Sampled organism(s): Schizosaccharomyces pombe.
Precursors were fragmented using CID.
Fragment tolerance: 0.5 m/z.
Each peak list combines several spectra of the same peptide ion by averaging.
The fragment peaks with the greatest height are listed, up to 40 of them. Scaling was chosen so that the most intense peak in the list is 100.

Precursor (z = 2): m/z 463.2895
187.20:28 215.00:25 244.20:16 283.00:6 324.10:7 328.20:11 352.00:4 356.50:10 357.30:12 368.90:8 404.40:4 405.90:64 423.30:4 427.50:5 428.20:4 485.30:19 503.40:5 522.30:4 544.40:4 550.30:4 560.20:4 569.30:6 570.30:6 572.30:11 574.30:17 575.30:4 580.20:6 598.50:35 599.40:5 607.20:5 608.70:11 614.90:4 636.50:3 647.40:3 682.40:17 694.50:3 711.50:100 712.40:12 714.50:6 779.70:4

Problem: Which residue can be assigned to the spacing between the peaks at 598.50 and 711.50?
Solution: Gap of 113.00 observed, consistent with residue mass 113.08 for leucine or isoleucine (L/I).

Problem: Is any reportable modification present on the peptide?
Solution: Nope.

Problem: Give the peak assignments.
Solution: [(244.20, "y2 +PK"), (357.30, "y3 +I"), (485.30, "y4 +Q"), (598.50, "y5 +L"), (711.50, "y6 +L"), (356.50, "y6++"), (405.90, "y7++ +V"), (215.00, "b2 +DV"), (328.20, "b3 +L"), (569.30, "b5 +LQ"), (682.40, "b6 +I"), (694.50, "y6-NH3"), (423.30, "b4-H2O"), (187.20, "a2"), (599.40, "y5 13C"), (712.40, "y6 13C")]

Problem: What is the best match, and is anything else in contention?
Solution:
1. DVLLQIPK, 99%

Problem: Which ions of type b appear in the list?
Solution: b2, b3, b5 and b6.

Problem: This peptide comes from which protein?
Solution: Protein VAC14 homolog (SPBC25H2.03, P87145), residues 373 to 380.

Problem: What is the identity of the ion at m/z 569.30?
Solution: That peak, m/z 569.30, is b5: the first 5 residues (DVLLQ), charge 1+.